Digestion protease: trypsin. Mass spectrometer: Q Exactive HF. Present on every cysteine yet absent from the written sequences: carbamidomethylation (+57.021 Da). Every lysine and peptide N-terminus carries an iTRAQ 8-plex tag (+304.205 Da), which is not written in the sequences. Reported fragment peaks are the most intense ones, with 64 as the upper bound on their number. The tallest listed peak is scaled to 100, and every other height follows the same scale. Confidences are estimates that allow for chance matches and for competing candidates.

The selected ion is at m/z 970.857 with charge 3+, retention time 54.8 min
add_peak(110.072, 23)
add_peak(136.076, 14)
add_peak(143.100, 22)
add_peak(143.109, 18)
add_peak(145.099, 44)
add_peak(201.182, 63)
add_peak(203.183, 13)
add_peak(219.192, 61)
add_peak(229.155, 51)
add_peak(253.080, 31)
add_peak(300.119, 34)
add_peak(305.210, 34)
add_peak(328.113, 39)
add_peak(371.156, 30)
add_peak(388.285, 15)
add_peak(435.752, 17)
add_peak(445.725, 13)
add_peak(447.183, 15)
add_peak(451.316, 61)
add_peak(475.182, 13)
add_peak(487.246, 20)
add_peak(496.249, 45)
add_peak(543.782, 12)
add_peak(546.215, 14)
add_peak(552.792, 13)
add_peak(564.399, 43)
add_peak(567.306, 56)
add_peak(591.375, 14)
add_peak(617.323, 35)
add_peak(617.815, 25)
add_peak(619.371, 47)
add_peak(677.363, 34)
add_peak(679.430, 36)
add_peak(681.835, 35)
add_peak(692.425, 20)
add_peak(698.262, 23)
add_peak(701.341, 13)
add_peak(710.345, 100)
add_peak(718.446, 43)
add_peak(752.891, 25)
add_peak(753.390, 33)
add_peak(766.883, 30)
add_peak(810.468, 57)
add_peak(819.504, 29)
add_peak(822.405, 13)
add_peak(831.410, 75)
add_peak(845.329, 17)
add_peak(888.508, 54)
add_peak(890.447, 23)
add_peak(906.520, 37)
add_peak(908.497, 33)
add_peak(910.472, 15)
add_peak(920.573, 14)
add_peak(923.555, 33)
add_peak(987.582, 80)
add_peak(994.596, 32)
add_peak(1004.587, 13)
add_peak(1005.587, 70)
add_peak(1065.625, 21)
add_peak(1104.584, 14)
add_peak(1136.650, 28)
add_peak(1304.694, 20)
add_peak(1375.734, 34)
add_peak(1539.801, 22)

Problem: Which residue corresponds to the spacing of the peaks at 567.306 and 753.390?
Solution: gap=186.084; residue=tryptophan (W); residue mass=186.079

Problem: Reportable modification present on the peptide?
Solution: Nope.

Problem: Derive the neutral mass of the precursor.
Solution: Neutral mass = 3 × (m/z − 1.00728) = 2909.549 Da.

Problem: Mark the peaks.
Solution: y2 = 229.155 | y6 = 920.573 | y8 = 1136.650 | b2 = 567.306 | b3 = 753.390 | b4 = 890.447 | b4++ = 445.725 | b5++ = 496.249 | b6 = 1104.584 | b6++ = 552.792 | b7++ = 617.323 | b8++ = 681.835 | b9++ = 710.345 | b10++ = 766.883 | b11++ = 831.410 | b5-H2O++ = 487.246 | b6-H2O++ = 543.782 | b9-H2O++ = 701.341 | b11-H2O++ = 822.405 | TGK internal = 591.375 | TTGK internal = 692.425 | immonium H = 110.072

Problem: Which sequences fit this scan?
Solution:
1. FDWHTLEEGLEISETTGKPL (prob. 0.99)

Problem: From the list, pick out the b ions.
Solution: b2, b3, b4, b5, b6, b7, b8, b9, b10 and b11.